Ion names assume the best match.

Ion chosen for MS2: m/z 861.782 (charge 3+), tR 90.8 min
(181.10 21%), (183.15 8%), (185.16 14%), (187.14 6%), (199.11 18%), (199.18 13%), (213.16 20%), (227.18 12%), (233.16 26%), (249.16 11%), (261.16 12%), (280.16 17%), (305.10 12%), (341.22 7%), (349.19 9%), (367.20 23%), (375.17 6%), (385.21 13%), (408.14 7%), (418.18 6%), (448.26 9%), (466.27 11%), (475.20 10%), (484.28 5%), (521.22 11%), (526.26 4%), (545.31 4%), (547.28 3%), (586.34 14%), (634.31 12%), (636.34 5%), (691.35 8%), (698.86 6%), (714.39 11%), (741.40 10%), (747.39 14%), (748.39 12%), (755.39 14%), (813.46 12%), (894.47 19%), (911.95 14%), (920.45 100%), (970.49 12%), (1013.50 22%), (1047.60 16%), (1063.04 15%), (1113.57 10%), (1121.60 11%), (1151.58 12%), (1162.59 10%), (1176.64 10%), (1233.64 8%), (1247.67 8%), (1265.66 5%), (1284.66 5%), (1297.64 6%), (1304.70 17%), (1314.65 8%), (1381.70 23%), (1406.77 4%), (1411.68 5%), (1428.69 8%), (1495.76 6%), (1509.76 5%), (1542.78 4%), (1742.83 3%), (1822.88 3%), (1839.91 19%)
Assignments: 636.34 [y5], 1151.58 [y9], 1314.65 [y10 +Y], 1428.69 [y11 +N], 1742.83 [y14 +SNL], 1839.91 [y15 +P], 920.45 [y15++], 1013.50 [y17++ +SV], 1063.04 [y18++ +V], 1113.57 [y19++ +T], 261.16 [b2 +LF], 1297.64 [y10-NH3], 1411.68 [y11-NH3], 1822.88 [y15-NH3], 911.95 [y15-NH3++], 233.16 [a2], 385.21 [int PTVS], 484.28 [int PTVSV], 526.26 [int PSNLN]
Suggested sequence: LFPTVSVPSNLNYSEWLRGFEK
ID confidence: 0.90
Runners-up: -
Chemical formula: C121H179N29O34; Bonds covered: 10 of 21; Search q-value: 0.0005; Observed mass: 2582.324 Da; Stretches of unproven order: L1-F2, S6-V7, S9-L11, S14-L17, R18-K22
Likely co-fragmented peptide: ILNPYNLFLSGDSLR, charge 2, m/z 861.47; its peaks: 227.18 [b2], 341.22 [b3], 547.28 [y5], 634.31 [y6], 747.39 [y7], 894.47 [y8], 1121.60 [y10], 1284.66 [y11], 1381.70 [y12], 1495.76 [y13]

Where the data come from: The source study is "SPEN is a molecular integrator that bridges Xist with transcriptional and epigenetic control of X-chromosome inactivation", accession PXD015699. The sample was taken from Mus musculus. Conditions of this sample: material: nuclear extract; extract: GFP-trap immunoprecipitate. The peptides result from digestion with trypsin. MS2 spectra: HCD, acquired on Q Exactive HF-X.